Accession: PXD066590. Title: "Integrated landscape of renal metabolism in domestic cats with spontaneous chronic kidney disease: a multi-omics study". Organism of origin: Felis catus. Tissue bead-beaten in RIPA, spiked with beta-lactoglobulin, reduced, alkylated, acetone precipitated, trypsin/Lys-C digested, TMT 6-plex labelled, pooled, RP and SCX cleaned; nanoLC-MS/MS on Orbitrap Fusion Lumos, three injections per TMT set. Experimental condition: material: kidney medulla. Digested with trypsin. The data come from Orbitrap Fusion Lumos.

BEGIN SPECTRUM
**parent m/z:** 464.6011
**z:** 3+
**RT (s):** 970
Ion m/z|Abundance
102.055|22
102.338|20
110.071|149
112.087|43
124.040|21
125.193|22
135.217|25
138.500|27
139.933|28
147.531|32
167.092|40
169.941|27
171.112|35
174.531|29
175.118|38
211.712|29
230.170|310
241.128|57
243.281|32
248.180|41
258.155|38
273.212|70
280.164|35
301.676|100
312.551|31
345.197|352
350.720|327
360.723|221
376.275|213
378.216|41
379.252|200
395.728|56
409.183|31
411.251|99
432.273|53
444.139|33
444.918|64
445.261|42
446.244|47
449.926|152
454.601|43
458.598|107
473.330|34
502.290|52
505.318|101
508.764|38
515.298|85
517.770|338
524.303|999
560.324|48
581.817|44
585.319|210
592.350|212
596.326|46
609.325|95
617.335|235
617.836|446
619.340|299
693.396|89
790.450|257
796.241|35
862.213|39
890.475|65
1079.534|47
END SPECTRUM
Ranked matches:
1. [TMT6plex]-DTRPTSEK[TMT6plex]: 0.99
PTMs: a TMT 6/10/11-plex tag on the N-terminus and a TMT 6/10/11-plex tag on K8
Molecular formula: C53[13C]8H104N14[15N]2O20
Share of listed intensity explained: 45%
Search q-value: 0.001
From protein: Phosphoacetylglucosamine mutase (PGM3, A0ABI7XBB7)
Species: Felis catus
Neutral mass: 1390.781 Da
Order not fixed by the main ion series: none
Fragment assignments:
y1 376.275
y2 505.318
y3 592.350
y4 693.396
y5 790.450
y5 2+ 395.728
y7 2+ 524.303
b1 345.197
b2 446.244
b3 2+ 301.676
b7 2+ 508.764
y7-H2O 2+ 515.298
b3-NH3 585.319
precursor-H2O 3+ 458.598
imm E 102.055
imm R-NH3 112.087
whole tag 230.170